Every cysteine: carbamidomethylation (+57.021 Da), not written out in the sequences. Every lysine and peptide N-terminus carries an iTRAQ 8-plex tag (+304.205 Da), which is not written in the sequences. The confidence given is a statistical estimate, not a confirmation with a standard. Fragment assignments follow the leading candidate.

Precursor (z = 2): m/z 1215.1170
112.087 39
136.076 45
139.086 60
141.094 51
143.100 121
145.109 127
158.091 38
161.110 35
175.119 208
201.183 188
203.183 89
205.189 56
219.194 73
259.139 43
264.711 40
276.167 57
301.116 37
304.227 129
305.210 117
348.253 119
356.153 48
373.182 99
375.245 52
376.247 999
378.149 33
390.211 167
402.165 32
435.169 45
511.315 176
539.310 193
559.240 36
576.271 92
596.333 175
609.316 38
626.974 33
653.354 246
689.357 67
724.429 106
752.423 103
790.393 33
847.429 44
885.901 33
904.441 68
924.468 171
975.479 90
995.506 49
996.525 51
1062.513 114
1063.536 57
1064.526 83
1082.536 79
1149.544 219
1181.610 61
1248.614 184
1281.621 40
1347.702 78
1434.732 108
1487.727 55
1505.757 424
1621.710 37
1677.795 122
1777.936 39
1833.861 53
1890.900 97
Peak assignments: 112.09 (imm R-NH3), 136.08 (imm Y), 158.09 (y(1)-NH3), 175.12 (y(1)), 259.14 (y(2)-NH3), 276.17 (y(2)), 305.21 (whole tag), 348.25 (a(1)), 373.18 (y(3)-NH3), 376.25 (b(1)), 390.21 (y(3)), 511.32 (a(2)), 539.31 (b(2)), 559.24 (y(5)-NH3), 576.27 (y(5)), 596.33 (b(3)), 653.35 (b(4)), 689.36 (y(6)), 724.43 (a(5)), 752.42 (b(5)), 790.39 (y(7)), 847.43 (y(8)), 904.44 (y(9)), 924.47 (b(7)), 975.48 (y(10)), 995.51 (b(8)), 1062.51 (y(11)), 1064.53 (b(9)-H2O), 1082.54 (b(9)), 1149.54 (y(12)), 1181.61 (b(10)), 1248.61 (y(13)), 1347.70 (y(14)), 1434.73 (y(15)), 1487.73 (y(16)-H2O), 1505.76 (y(16)), 1677.80 (y(18)), 1833.86 (y(20)), 1890.90 (y(21))
ID: AYGGVGDASVVSSAGGTLGENTR
Match probability: 99%
Elemental formula: C94[13C]7H165N30[15N]O38
Monoisotopic mass: 2428.2137 Da
Intensity explained: 77%
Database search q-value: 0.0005
Protein: PDZ domain-containing protein (PHATRDRAFT_47657, B7G4F8)
Species: Phaeodactylum tricornutum
Order not fixed by the main ion series: G6-D7, G19-E20

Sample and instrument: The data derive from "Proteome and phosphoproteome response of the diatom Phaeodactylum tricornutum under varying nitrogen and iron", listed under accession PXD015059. The sample was sourced from Phaeodactylum tricornutum. The sample: material: cells. The digest was prepared with trypsin. The measurements were made on LTQ Orbitrap Velos.